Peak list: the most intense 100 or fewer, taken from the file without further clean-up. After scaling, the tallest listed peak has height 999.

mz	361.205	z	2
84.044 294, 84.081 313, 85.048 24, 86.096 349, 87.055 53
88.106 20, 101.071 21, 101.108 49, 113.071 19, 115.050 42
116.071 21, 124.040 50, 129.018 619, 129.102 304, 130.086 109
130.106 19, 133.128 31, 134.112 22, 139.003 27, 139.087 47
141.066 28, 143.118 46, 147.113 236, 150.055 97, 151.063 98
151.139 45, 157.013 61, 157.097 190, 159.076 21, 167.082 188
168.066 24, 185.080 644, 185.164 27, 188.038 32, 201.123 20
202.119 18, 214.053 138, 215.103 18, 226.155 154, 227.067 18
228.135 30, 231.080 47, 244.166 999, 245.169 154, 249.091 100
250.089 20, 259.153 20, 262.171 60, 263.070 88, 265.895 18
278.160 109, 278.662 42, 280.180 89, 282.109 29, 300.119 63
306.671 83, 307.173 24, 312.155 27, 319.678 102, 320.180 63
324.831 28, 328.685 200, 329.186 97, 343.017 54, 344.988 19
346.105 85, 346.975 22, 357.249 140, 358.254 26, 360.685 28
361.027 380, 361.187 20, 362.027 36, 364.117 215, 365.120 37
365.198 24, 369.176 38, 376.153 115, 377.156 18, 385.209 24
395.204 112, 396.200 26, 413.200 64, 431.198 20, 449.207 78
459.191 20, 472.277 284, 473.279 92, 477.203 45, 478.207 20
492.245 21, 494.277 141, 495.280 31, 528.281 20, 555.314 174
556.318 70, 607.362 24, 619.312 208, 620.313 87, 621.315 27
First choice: GGLVDEK(+4.03)
Assignment confidence: likely, 70%
Fragment matches: 84.044 = immonium E-H2O, 85.048 = immonium E-H2O isotope, 86.096 = immonium L/I, 87.055 = a2, 115.050 = b2, 133.128 = y1-H2O, 134.112 = y1-NH3, 151.139 = y1, 228.135 = b3, 262.171 = y2-H2O, 280.180 = y2, 395.204 = y3, 494.277 = y4, 495.280 = y4 isotope, 607.362 = y5

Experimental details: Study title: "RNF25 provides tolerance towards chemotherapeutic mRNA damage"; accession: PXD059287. Sample from Homo sapiens. The sample: strain: HAP1; material: cells; dose: 5 µM; time: 4 hours; extract: diGly (ubiquitin remnant) peptide enrichment. Proteolytic enzyme: trypsin. Run on Q Exactive Plus, fragmented with HCD.